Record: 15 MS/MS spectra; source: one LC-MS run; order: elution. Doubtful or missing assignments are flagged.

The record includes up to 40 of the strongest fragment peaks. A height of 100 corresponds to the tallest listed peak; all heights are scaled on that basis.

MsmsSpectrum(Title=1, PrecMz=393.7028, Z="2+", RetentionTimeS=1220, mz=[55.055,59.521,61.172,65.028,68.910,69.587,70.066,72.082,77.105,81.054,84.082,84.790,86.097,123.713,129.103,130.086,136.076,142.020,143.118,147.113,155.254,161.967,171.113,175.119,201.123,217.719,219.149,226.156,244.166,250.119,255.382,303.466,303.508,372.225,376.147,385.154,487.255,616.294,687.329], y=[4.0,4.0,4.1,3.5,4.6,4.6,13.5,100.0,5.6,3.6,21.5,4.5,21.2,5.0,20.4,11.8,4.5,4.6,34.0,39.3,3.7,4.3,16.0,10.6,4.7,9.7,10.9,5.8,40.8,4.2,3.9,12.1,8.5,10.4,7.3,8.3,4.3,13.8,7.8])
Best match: VAEDGAPK
Probability correct: 99%
Modified residues: none; Protein match: Trailer hitch, isoform H (tral, M9PF20); Location: 432-439; Precursor neutral mass: 785.391 Da
Explained peaks:
147.113	y1
244.166	y2
372.225	y4
487.255	y5
616.294	y6
687.329	y7
171.113	b2
129.103	y1-18
130.086	y1-17
226.156	y2-18
143.118	a2
70.066	immonium P
72.082	immonium V
84.082	immonium K-17

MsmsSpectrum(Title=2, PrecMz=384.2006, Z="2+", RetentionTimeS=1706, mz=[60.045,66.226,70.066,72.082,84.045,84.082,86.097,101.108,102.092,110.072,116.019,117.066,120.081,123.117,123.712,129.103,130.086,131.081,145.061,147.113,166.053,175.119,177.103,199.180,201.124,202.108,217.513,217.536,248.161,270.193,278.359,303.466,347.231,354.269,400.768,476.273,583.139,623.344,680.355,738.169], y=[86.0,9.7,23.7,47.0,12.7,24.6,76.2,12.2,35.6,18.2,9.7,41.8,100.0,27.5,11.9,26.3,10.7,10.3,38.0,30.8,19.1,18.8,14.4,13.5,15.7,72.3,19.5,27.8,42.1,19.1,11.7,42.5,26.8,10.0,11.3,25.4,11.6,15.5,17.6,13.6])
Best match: SGFEVTK
Probability correct: 99%
Modified residues: none; Protein match: Profilin (chic, P25843); Location: 34-40; Precursor neutral mass: 766.387 Da; Cleavage: one end was not made by the enzyme
Explained peaks:
147.113	y1
248.161	y2
347.231	y3
476.273	y4
623.344	y5
680.355	y6
145.061	b2
129.103	y1-18
130.086	y1-17
60.045	a1
117.066	a2
201.124	internal-VT
72.082	immonium V
84.045	immonium E-18
84.082	immonium K-17
101.108	immonium K
120.081	immonium F

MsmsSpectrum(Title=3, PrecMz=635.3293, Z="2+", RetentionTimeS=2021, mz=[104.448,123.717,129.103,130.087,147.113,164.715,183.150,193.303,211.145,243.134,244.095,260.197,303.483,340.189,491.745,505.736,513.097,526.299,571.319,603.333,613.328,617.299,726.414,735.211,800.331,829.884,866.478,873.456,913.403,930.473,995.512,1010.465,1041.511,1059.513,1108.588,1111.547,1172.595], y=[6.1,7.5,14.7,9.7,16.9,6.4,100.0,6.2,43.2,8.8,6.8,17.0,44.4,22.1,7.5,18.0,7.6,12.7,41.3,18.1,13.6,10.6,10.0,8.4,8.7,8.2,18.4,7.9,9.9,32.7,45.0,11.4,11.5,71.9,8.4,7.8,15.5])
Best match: PIEGM[Oxidation]LSHELK
Probability correct: 99%
Modified residues: oxidation on M5; Precursor neutral mass: 1268.644 Da
Explained peaks:
147.113	y1
260.197	y2
526.299	y4
613.328	y5
726.414	y6
873.456	y7
930.473	y8
1059.513	y9
1172.595	y10
211.145	b2
340.189	b3
1010.465	b9
505.736	b9^2
129.103	y1-18
130.087	y1-17
866.478	y8-64
995.512	y9-64
1041.511	y9-18
183.150	a2
603.333	precursor-64^2
243.134	internal-IE

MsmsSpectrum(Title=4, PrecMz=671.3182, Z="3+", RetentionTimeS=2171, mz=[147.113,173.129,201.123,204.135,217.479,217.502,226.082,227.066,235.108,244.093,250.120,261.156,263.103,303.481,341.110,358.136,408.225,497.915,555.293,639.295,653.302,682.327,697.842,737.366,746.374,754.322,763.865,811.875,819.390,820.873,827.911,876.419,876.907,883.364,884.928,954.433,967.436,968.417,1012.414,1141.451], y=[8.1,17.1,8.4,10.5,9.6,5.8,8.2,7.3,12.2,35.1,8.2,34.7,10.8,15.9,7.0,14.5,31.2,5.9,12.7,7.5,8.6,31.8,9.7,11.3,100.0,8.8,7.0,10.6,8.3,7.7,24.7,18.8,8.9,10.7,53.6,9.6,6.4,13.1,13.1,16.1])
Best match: DQNYPGAIAIHHPNVAEK and a potassium ion in place of a proton (+37.956 Da), position not fixed by the fragments
Probability correct: 40%
Precursor neutral mass: 2010.933 Da
Explained peaks:
147.113	y1
746.374	y14^2
827.911	y15^2
884.928	y16^2
244.093	b2
358.136	b3
737.366	y14-18^2
819.390	y15-17^2
876.419	y16-17^2
226.082	b2-18
227.066	b2-17
341.110	b3-17

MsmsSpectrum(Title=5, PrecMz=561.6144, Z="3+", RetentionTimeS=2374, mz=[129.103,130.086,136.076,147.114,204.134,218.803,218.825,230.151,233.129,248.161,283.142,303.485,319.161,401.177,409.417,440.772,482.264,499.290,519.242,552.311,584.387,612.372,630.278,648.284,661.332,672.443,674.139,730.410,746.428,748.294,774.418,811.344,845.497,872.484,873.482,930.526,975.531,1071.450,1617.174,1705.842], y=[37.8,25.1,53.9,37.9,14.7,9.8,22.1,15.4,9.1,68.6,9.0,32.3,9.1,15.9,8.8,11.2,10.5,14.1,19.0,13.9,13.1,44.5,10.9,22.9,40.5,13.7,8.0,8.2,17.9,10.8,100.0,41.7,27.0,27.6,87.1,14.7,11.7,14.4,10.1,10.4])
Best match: KLEQLPYYEEAN[Deamidated]GK
Probability correct: 99%
Modified residues: deamidation on N12; Protein match: RE21095p (GstE6, Q7JZM3); Location: 200-213; Precursor neutral mass: 1681.821 Da
Explained peaks:
147.114	y1
204.134	y2
319.161	y3
519.242	y5
648.284	y6
811.344	y7
1071.450	y9
499.290	b4
612.372	b5
872.484	b7
129.103	y1-18
130.086	y1-17
630.278	y6-18
482.264	b4-17
136.076	immonium Y

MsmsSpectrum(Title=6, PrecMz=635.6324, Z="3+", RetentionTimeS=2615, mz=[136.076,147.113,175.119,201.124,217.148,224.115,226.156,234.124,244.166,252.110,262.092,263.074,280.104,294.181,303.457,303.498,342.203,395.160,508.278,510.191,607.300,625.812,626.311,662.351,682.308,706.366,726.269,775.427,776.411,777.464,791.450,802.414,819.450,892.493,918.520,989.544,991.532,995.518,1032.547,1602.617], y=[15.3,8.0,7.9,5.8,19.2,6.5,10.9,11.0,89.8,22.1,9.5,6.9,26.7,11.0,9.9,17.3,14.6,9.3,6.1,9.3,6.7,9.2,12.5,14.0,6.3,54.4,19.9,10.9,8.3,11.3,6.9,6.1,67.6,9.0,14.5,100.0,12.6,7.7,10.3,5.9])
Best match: VQAHAGAALVNFSEDC[+47.9847]PK
Probability correct: 40%
Precursor neutral mass: 1903.875 Da
Explained peaks:
147.113	y1
244.166	y2
395.160	y3
510.191	y4
726.269	y6
706.366	b8
819.450	b9
918.520	b10
226.156	y2-18
791.450	a9

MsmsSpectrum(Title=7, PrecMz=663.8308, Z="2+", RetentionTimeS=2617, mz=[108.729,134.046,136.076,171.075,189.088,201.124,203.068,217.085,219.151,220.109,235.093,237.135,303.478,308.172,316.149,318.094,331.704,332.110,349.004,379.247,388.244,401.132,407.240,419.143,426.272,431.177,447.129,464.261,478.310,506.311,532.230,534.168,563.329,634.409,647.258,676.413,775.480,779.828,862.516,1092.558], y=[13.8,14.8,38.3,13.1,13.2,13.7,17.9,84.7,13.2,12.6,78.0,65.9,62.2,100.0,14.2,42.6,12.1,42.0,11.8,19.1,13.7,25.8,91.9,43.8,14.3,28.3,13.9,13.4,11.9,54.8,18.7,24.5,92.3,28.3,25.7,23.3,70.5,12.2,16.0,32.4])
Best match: VHAVVGVLSDDTD
Probability correct: 99%
Modified residues: none; Protein match: 26S proteasome regulatory subunit 4 (Rpt2, P48601); Location: 155-167; Precursor neutral mass: 1325.647 Da; Cleavage: one end was not made by the enzyme
Explained peaks:
134.046	y1
235.093	y2
237.135	b2
308.172	b3
407.240	b4
506.311	b5
563.329	b6
331.704	b7^2
775.480	b8
388.244	b8^2
862.516	b9
1092.558	b11
217.085	y2-18
332.110	y3-18
534.168	y5-18
647.258	y6-18
379.247	a4
478.310	a5
201.124	internal-LS
203.068	internal-SD
316.149	internal-LSD
318.094	internal-SDD
419.143	internal-SDDT
431.177	internal-LSDD

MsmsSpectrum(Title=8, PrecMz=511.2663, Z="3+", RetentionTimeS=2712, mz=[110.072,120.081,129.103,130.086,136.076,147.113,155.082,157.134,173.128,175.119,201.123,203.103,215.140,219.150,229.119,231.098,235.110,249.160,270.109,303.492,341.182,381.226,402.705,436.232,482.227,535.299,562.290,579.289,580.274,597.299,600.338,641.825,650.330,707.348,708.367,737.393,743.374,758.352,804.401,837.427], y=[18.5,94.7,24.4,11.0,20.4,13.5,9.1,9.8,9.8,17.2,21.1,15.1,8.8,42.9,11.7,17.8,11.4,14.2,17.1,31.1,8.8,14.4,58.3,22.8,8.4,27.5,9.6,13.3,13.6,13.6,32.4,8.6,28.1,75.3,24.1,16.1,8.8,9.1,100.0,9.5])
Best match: LGNQTTIPGDVAW[Trp->Kynurenin]R
Probability correct: 40%
Precursor neutral mass: 1530.777 Da
Explained peaks:
175.119	y1
436.232	y3
535.299	y4
650.330	y5
707.348	y6
804.401	y7
402.705	y7^2
597.299	b6-18
270.109	internal-PGD

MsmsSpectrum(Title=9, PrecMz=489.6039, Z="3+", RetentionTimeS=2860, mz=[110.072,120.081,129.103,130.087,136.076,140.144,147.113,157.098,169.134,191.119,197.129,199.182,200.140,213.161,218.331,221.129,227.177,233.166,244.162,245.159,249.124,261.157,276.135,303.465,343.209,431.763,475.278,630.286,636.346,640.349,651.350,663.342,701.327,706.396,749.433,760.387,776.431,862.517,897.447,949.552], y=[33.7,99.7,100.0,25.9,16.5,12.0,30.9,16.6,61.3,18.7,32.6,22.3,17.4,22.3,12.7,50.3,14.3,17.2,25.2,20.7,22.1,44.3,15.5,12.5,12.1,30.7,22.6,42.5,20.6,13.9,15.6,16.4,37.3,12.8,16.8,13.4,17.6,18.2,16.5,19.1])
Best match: PVLIFHELAADNK
Probability correct: 99%
Modified residues: none; Protein match: Isoleucine--tRNA ligase, cytoplasmic (IleRS, Q8MSW0); Location: 1020-1032; Precursor neutral mass: 1465.790 Da; Cleavage: one end was not made by the enzyme
Explained peaks:
147.113	y1
261.157	y2
760.387	y7
897.447	y8
197.129	b2
949.552	b8
475.278	b8^2
129.103	y1-18
130.087	y1-17
169.134	a2
110.072	immonium H
120.081	immonium F

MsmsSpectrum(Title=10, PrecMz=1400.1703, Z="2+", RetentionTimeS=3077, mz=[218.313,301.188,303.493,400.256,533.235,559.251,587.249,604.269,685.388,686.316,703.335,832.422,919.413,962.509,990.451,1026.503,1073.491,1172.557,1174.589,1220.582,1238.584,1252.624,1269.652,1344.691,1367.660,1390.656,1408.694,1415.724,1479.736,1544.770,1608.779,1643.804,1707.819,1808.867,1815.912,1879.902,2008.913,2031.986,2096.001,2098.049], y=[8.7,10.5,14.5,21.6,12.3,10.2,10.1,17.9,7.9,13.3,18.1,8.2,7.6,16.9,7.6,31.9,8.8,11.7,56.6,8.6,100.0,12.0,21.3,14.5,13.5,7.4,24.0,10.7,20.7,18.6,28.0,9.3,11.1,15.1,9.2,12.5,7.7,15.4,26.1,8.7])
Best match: FAENAAVSEATVEAGIPDGHM[Oxidation]GLDVGPK selected as M+1
Probability correct: 99%
Modified residues: oxidation on M21; Protein match: Phosphoglycerate kinase (Pgk, Q01604); Location: 290-317; Precursor neutral mass: 2798.326 Da (M+1 peak)
Explained peaks:
301.188	y3
400.256	y4
685.388	y7
832.422	y8
1026.503	y10
1238.584	y12
1408.694	y14
1479.736	y15
1608.779	y16
1707.819	y17
1808.867	y18
1879.902	y19
2096.001	y21
533.235	b5
604.269	b6
703.335	b7
919.413	b9
990.451	b10
1390.656	b14
962.509	y10-64
1174.589	y12-64
1220.582	y12-18
1344.691	y14-64
1415.724	y15-64
1544.770	y16-64
2031.986	y21-64
587.249	b6-17
686.316	b7-17
1073.491	b11-18
1172.557	b12-18

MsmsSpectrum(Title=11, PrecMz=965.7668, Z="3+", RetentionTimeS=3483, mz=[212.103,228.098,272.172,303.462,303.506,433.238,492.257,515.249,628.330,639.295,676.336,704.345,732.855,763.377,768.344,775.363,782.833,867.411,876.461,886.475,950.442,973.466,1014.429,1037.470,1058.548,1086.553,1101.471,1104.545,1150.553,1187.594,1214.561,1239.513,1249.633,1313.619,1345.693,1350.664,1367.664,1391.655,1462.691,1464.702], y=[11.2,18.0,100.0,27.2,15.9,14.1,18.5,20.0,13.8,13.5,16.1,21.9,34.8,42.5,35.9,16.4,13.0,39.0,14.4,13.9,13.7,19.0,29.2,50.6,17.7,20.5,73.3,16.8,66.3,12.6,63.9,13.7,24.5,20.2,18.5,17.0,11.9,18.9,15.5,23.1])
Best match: AESNLLM[Oxidation]GDEYNQTVLSMVEM[Dioxidation]GYPR
Probability correct: 20%
Lower-ranked matches: AESNLLM[Oxidation]GDEYNQTVLSM[Dioxidation]VEMGYPR, 15%
The fragments leave the site open.
Precursor neutral mass: 2894.279 Da
Explained peaks under the best match:
272.172	y2
492.257	y4
1014.429	y8
1101.471	y9
1214.561	y10
1313.619	y11
515.249	b5
628.330	b6
775.363	b7
1239.513	b11

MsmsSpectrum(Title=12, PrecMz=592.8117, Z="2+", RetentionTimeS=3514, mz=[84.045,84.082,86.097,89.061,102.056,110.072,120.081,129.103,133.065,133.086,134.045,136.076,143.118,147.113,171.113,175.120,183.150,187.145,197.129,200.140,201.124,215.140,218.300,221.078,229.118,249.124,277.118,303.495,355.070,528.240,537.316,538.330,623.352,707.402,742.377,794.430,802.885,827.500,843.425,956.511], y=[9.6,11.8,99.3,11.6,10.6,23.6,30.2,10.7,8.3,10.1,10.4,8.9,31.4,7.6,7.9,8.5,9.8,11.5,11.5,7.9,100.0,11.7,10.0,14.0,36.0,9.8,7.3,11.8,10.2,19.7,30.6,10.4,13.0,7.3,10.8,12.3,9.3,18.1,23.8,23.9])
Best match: DILTTLHGLSD
Probability correct: 99%
Modified residues: none; Protein match: Ran-binding protein 16 (Ranbp16, Q9GQN0); Location: 309-319; Precursor neutral mass: 1183.609 Da; Cleavage: one end was not made by the enzyme
Explained peaks:
134.045	y1
221.078	y2
528.240	y5
742.377	y7
843.425	y8
956.511	y9
229.118	b2
794.430	b7
201.124	a2
143.118	internal-GL-28
171.113	internal-GL
187.145	internal-LT-28
197.129	internal-LT-18
215.140	internal-LT
86.097	immonium L/I
110.072	immonium H

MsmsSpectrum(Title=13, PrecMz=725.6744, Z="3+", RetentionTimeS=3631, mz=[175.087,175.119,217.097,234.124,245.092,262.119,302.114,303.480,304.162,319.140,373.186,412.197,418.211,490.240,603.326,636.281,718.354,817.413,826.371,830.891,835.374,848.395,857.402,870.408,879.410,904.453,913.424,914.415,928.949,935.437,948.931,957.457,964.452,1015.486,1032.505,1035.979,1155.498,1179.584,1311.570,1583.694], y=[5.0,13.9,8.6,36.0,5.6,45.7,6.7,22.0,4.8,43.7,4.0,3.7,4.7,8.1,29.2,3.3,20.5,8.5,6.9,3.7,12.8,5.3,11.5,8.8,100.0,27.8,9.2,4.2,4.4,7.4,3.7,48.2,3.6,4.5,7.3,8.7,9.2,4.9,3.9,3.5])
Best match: NFGVPTQETFQSVDLWER with a sodium ion in place of a proton (+21.982 Da) (unlocalised)
Probability correct: 90%
Protein match: Transgelin (Chd64, Q9VZI1); Location: 99-116; Precursor neutral mass: 2174.001 Da
Explained peaks:
175.119	y1
304.162	y2
490.240	y3
603.326	y4
718.354	y5
904.453	y7
1032.505	y8
1179.584	y9
830.891	y13^2
879.410	y14^2
928.949	y15^2
957.457	y16^2
262.119	b2
319.140	b3
418.211	b4
1015.486	y8-17
870.408	y14-18^2
245.092	b2-17
302.114	b3-17
234.124	a2

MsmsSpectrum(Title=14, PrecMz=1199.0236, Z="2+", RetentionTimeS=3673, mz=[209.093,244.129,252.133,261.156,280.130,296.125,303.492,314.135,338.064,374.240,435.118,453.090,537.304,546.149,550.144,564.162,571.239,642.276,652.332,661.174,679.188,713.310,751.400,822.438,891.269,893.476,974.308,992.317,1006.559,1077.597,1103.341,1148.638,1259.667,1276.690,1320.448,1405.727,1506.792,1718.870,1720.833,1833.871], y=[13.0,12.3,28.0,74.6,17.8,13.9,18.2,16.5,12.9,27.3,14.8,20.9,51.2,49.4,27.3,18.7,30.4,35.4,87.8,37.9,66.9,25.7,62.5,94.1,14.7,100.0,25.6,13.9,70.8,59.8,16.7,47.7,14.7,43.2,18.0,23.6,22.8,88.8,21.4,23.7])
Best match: EPAC[+47.9847]DDPDTEQAALAAVDYINK
Probability correct: 40%
Precursor neutral mass: 2396.033 Da
Explained peaks:
261.156	y2
374.240	y3
537.304	y4
652.332	y5
751.400	y6
822.438	y7
893.476	y8
1006.559	y9
1077.597	y10
1148.638	y11
1276.690	y12
1405.727	y13
1506.792	y14
1718.870	y16
564.162	b5
679.188	b6
891.269	b8
992.317	b9
1320.448	b12
244.129	y2-17
1259.667	y12-17
209.093	b2-18
280.130	b3-18
546.149	b5-18
661.174	b6-18
974.308	b9-18
1103.341	b10-18
296.125	internal-PDT-18
314.135	internal-PDT
338.064	internal-AC[+47.9847]D
435.118	internal-PAC[+47.9847]D
453.090	internal-AC[+47.9847]DD
550.144	internal-PAC[+47.9847]DD
571.239	internal-PDTEQ
642.276	internal-PDTEQA

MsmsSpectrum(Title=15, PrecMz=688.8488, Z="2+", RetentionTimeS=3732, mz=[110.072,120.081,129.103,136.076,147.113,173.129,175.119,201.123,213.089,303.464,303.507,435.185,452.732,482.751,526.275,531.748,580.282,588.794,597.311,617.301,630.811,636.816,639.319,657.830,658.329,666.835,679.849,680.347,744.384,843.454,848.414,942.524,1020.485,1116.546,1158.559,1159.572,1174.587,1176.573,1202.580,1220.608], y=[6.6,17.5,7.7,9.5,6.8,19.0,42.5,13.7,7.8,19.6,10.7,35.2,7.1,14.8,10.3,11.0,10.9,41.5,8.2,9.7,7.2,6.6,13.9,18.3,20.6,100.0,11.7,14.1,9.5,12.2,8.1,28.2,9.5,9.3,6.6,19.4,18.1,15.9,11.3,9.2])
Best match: VTPDVVFAFGFR and a sodium ion in place of a proton (+21.982 Da), position not fixed by the fragments
Probability correct: 90%
Protein match: 40S ribosomal protein S24 (RpS24, Q9W229); Location: 51-62; Precursor neutral mass: 1375.683 Da
Explained peaks:
175.119	y1
526.275	y4
597.311	y5
744.384	y6
843.454	y7
942.524	y8
1176.573	y10
588.794	y10^2
639.319	y11^2
201.123	b2
435.185	b4
1202.580	b11
580.282	y5-17
531.748	y9-17^2
1158.559	y10-18
1159.572	y10-17
630.811	y11-17^2
173.129	a2
1174.587	a11
679.849	precursor-18^2
680.347	precursor-17^2
120.081	immonium F

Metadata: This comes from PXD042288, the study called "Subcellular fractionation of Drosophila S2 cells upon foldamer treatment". Species sampled: Drosophila melanogaster. Recorded for this sample: material: cultured cells; medium: Schneider's Drosophila medium; time: 48 h. Digestion: trypsin. Run on Q Exactive HF, fragmented with HCD.